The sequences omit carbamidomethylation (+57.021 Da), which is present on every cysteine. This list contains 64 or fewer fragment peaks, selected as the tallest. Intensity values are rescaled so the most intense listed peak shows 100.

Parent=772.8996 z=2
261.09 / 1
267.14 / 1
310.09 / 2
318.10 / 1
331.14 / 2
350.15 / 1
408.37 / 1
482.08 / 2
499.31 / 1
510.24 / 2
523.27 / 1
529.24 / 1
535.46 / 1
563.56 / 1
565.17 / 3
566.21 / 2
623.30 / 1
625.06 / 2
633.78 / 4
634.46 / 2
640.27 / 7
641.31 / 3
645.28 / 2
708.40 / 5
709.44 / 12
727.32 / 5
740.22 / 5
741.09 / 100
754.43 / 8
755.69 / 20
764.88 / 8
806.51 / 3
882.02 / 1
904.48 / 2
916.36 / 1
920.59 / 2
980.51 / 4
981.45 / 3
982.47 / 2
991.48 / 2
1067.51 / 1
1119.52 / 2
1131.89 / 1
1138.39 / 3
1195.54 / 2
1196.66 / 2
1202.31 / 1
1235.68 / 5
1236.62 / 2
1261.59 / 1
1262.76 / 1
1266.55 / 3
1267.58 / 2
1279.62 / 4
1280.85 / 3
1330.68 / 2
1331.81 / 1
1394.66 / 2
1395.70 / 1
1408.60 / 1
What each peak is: 565.17 y5, 633.78 b12++, 980.51 b9, 981.45 b9 13C, 1138.39 y11, 1195.54 b11, 1196.66 b11 13C, 1235.68 y12, 1236.62 y12 13C, 1266.55 b12, 1267.58 b12 13C
Call: M[Oxidation]R[Label:13C(6)]PGVACSVSQAQK[Label:2H(4)]
How sure: good
Mods: oxidation on M1, a heavy SILAC label on R2 and a SILAC label on K14
Precursor mass error: +0.1 ppm
Explained intensity: 12%
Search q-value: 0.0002
Protein: Large ribosomal subunit protein uL6 (RPL9, P32969)
Protein positions: 128-141
Protein's organism: Homo sapiens
Neutral mass: 1543.785 Da
Residues the ladder does not order: M1-R2, G4-V9, S10-Q11, Q13-K14

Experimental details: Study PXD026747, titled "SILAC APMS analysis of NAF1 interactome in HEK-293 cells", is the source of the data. The origin of the sample is Homo sapiens. The sample: strain: Flp-In T-REx 293; material: cells; time: 3 h induction. The peptides come from proteins digested with trypsin. Instrument | LTQ Orbitrap Elite. The fragment scans are low resolution (about ±0.5 m/z).